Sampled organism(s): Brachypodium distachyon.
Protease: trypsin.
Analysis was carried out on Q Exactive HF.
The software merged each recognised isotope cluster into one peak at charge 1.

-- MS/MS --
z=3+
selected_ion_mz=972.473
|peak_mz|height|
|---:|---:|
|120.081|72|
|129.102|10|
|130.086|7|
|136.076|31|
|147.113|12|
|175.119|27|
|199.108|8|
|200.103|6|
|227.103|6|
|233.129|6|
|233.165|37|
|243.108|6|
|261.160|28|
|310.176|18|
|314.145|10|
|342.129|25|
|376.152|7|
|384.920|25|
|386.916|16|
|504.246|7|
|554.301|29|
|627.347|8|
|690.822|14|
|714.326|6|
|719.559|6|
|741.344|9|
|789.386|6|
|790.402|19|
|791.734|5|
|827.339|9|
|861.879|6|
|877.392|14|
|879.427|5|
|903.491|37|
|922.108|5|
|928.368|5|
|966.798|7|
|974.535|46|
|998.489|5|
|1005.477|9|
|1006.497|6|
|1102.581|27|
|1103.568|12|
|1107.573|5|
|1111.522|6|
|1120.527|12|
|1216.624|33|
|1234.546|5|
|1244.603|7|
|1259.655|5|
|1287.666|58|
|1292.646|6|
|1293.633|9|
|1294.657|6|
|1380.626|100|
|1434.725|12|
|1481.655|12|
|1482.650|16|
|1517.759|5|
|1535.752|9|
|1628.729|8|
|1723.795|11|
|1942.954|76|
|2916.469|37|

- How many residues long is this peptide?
  23 amino acid residues.

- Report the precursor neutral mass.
  Multiplying (m/z − 1.00728) by 3 gives a neutral mass of 2914.397 Da.

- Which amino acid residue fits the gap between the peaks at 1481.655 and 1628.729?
  The gap is 147.074, which matches phenylalanine (F), residue mass 147.068.

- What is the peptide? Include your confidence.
  * LLREDYLAQNAFTPYDKYC(+57.02)PFYK, 0.99

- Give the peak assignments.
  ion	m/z
y10	1380.626
F immonium	120.081
b11	1287.666
b8	974.535
b7	903.491
b10	1216.624
Y immonium	136.076
y4	554.301
b9	1102.581
b6	790.402
y2	310.176
y11 13C	1482.650
y6	877.392
y10++	690.822
y8	1120.527
y11	1481.655
b12	1434.725
y1	147.113
y1-H2O	129.102
int AQN	314.145
y11++	741.344
y7	1005.477
int PYDKYC(+57.02)	827.339
int TP	199.108
y12	1628.729
b5	627.347
int PYDK	504.246
precursor-NH3+++	966.798
y1-NH3	130.086
int PYD	376.152
int AQ	200.103
y5	714.326
int QN	243.108
b13-H2O	1517.759

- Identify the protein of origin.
  V-type proton ATPase catalytic subunit A (LOC100842214, I1GVU2), residues 515 to 537.

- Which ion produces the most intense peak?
  Identity of m/z 1380.626: y10 - the last 10 residues (PYDKYCPFYK), charge 1+.

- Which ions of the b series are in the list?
  b5, b6, b7, b8, b9, b10, b11 and b12.

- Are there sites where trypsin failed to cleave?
  Yes, 2: after R3 and K17.